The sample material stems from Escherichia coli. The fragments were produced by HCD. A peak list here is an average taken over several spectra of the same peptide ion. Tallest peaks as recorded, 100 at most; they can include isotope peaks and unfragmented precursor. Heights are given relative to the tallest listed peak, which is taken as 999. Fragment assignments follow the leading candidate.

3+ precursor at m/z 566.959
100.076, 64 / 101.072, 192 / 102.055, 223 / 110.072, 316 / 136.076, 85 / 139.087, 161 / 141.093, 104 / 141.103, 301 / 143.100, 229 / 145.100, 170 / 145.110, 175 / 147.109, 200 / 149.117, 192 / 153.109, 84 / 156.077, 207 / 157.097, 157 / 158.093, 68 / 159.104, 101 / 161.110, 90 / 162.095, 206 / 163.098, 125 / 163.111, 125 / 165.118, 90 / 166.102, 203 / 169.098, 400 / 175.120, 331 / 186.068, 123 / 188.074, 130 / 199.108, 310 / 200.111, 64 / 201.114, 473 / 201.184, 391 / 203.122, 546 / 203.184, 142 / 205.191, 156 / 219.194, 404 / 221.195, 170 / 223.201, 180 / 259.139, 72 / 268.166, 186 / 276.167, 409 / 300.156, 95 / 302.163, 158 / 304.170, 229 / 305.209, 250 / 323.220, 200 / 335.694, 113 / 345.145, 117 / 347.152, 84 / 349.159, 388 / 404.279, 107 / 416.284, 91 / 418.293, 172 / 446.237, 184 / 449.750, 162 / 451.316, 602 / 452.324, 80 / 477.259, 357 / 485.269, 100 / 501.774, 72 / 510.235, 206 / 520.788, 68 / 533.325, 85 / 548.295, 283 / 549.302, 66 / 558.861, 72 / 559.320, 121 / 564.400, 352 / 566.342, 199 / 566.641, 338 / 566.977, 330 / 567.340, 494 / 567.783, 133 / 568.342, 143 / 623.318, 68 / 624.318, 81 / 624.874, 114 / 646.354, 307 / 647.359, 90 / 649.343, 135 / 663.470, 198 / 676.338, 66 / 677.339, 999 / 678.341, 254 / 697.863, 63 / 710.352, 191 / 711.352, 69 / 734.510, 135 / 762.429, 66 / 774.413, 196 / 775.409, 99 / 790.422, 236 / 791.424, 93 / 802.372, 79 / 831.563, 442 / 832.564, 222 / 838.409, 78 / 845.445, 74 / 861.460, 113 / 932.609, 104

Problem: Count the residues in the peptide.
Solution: The peptide is 13 residues long.

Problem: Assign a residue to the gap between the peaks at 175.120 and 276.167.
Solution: Subtraction gives 101.047, which matches the residue mass of threonine (T) (101.048).

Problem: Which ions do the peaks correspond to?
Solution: 175.120 -> y1 +R, 276.167 -> y2 +T, 510.235 -> y4 +SM(+15.99), 623.318 -> y5 +I, 710.352 -> y6 +S, 838.409 -> y7 +Q, 477.259 -> b2 +(+304.21)-GD, 548.295 -> b3 +A, 677.339 -> b4 +E, 790.422 -> b5 +L, 861.460 -> b6 +A, 158.093 -> y1-NH3, 259.139 -> y2-NH3, 446.237 -> y4-CH4SO, 559.320 -> y5-CH4SO, 646.354 -> y6-CH4SO, 774.413 -> y7-CH4SO, 845.445 -> y8-CH4SO, 649.343 -> a4, 762.429 -> a5, 101.072 -> imm Q, 102.055 -> imm E, 305.209 -> tag ion, 549.302 -> b3 13C, 647.359 -> y6-CH4SO 13C, 678.341 -> b4 13C, 711.352 -> y6 13C, 775.409 -> y7-CH4SO 13C, 791.424 -> b5 13C

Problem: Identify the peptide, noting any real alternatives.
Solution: (+304.21)-GDAELAQSISM(+15.99)TR (prob. 99%)

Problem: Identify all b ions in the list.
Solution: b2, b3, b4, b5 and b6.

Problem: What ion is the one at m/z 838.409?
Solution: m/z 838.409 = y7; the last 7 residues (QSISMTR), charge 1+.